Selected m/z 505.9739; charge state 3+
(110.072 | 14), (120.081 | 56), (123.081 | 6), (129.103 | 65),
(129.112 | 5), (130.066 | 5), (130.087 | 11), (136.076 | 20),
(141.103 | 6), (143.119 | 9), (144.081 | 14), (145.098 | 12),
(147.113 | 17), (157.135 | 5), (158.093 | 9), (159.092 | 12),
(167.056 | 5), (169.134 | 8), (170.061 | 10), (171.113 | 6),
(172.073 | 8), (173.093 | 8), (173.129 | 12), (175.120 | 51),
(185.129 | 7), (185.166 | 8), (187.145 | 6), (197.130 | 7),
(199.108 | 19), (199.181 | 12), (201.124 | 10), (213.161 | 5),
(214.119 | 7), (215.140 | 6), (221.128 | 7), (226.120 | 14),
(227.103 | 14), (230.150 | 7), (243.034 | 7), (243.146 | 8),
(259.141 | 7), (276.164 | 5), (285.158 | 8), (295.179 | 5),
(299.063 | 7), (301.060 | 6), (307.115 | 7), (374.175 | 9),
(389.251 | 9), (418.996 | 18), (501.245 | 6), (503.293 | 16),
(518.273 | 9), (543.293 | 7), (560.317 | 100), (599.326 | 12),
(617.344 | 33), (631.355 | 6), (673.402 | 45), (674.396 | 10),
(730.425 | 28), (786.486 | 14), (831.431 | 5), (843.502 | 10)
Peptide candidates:
1. AGFNKVILIGNLTR, probability 99%
Mods: none | Chemical formula: C69H118N20O18 | Calculated monoisotopic mass: 1514.8933 Da | Share of listed intensity explained: 55% | Backbone bonds with an ion: 9 of 13 | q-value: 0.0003 | Protein match: Single-stranded DNA-binding protein (ssb, A0A0K2G806) | Protein positions: 2-15 | Protein's organism: Nitrospira moscoviensis | Residues whose order the peaks leave open: A1-K5
Annotation: 120.081 = immonium F | 129.112 = immonium R | 143.119 = internal IG-CO | 158.093 = y1-NH3 | 171.113 = internal IG | 172.073 = internal GN | 175.120 = y1 | 185.166 = internal VI-CO | 187.145 = internal LT-CO | 197.130 = internal LT-H2O | 213.161 = internal VI | 215.140 = internal LT | 243.146 = y4-H2O²⁺ | 259.141 = y2-NH3 | 276.164 = y2 | 285.158 = internal IGN | 389.251 = y3 | 501.245 = b5-NH3 | 503.293 = y4 | 518.273 = b5 | 543.293 = y5-NH3 | 560.317 = y5 | 599.326 = b6-H2O | 617.344 = b6 | 673.402 = y6 | 730.425 = b7 | 786.486 = y7 | 843.502 = b8

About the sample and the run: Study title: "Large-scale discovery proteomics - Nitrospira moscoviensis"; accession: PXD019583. Sample origin: Nitrospira moscoviensis. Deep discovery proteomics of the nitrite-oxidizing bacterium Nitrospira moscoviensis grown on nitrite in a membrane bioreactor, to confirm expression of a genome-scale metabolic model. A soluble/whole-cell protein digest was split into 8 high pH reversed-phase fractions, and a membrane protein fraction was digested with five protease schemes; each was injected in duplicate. Recorded for this sample: strain: M-1; genome: NZ_CP011801.1; material: cells; medium: NOB mineral salts medium with nitrite; setting: membrane bioreactor, steady state; extract: membrane protein fraction (DDM solubilised). Proteins were subjected to digestion with trypsin. Instrument: Q Exactive.